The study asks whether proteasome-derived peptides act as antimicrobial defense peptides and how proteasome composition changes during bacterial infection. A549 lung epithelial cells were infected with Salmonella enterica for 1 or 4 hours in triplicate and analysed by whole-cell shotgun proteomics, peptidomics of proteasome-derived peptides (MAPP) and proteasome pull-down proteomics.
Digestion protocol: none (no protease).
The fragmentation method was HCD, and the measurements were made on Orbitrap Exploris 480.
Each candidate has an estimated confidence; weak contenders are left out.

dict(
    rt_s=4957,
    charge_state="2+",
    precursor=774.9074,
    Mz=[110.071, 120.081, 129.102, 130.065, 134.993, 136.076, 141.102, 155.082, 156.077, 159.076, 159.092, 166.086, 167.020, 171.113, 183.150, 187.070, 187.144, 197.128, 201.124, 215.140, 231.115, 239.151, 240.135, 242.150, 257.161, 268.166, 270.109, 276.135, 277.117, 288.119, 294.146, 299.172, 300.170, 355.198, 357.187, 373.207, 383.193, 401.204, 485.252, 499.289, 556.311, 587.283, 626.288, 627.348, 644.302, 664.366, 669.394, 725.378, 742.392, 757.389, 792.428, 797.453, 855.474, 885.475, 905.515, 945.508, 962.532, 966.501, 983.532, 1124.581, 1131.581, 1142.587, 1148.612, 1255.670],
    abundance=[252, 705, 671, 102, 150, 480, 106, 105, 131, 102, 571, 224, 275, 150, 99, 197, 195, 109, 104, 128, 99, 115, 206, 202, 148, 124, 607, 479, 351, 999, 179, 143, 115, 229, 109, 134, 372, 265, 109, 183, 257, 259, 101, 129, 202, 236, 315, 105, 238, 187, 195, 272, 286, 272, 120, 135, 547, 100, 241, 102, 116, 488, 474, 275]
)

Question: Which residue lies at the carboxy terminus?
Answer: Phenylalanine, symbol F.

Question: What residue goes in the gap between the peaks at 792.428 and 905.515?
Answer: The observed gap, 113.087, agrees with the residue mass of leucine or isoleucine (L/I), 113.084.

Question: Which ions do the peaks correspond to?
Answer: 166.086 -> y1, 294.146 -> y2, 664.366 -> y5, 792.428 -> y6, 905.515 -> y7, 962.532 -> y8, 1148.612 -> y9, 187.070 -> b2, 288.119 -> b3, 401.204 -> b4, 587.283 -> b5, 644.302 -> b6, 757.389 -> b7, 1142.587 -> b10, 1255.670 -> b11, 276.135 -> y2-H2O, 277.117 -> y2-NH3, 945.508 -> y8-NH3, 1131.581 -> y9-NH3, 270.109 -> b3-H2O, 383.193 -> b4-H2O, 626.288 -> b6-H2O, 1124.581 -> b10-H2O, 159.076 -> a2, 373.207 -> a4, 171.113 -> internal-GI, 187.144 -> internal-TL-CO, 197.128 -> internal-TL-H2O, 215.140 -> internal-TL, 242.150 -> internal-IQ, 257.161 -> internal-QK, 299.172 -> internal-GIQ, 300.170 -> internal-LW, 485.252 -> internal-WGIQ, 499.289 -> internal-IQKE, 120.081 -> immonium F, 159.092 -> immonium W

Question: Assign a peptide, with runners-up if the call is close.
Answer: ADTLWGIQKELQF
Conf.: 0.99
Other contenders: nothing close

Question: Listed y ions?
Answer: y1, y2, y5, y6, y7, y8 and y9.

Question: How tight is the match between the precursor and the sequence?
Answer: A theoretical m/z of 774.9065 puts the error at +1.2 ppm.

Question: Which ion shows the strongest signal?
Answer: That's b3 at m/z 288.119, in other words the first 3 residues (ADT), charge 1+.

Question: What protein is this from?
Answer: L-lactate dehydrogenase A chain (LDHA, P00338, Homo sapiens), residues 320 to 332.